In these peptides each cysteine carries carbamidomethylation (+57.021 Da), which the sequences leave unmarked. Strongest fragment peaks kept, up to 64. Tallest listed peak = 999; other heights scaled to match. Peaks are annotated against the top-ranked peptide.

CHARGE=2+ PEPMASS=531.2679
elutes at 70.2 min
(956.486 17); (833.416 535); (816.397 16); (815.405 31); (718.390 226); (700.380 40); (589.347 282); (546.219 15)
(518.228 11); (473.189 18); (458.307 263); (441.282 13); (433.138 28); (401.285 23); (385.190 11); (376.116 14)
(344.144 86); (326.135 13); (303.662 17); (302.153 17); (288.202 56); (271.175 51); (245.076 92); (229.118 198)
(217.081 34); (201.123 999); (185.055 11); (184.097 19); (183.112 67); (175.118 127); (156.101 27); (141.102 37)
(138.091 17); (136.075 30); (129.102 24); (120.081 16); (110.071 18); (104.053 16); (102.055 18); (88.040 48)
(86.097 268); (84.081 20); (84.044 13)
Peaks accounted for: a2 201.123, y7 833.416, y5 589.347, Imm-L/I 86.097, y4 458.307, y6 718.390, b2 229.118, y1 175.118, DE internal 245.076, b3 344.144, y2 288.202, y2-NH3 271.175, a1 88.040, y6-H2O 700.380, DE-CO internal 217.081, y7-H2O 815.405, DEMG internal 433.138, y3 401.285, b4 473.189, Imm-E 102.055, MGI internal 302.153, y7-NH3 816.397, Imm-M 104.053, DEM internal 376.116, b3-H2O 326.135, Imm-E-H2O 84.044, y4-NH3 441.282
Best hit: DLDEMGIIR
Match confidence: 99%
Modified residues: none; Chemical formula: C44H76N12O16S; Theoretical neutral mass: 1060.5223 Da; Error: -1.0 ppm; Explained intensity: 91%

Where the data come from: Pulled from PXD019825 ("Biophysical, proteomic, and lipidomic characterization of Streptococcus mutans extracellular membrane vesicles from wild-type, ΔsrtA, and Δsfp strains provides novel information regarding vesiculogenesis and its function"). Sample origin: Streptococcus mutans serotype C. The sample: material: cytoplasmic membrane; medium: Terleckyj defined medium; genotype: wild type. The protease here was trypsin. The experiment used Q Exactive HF as its mass spectrometer.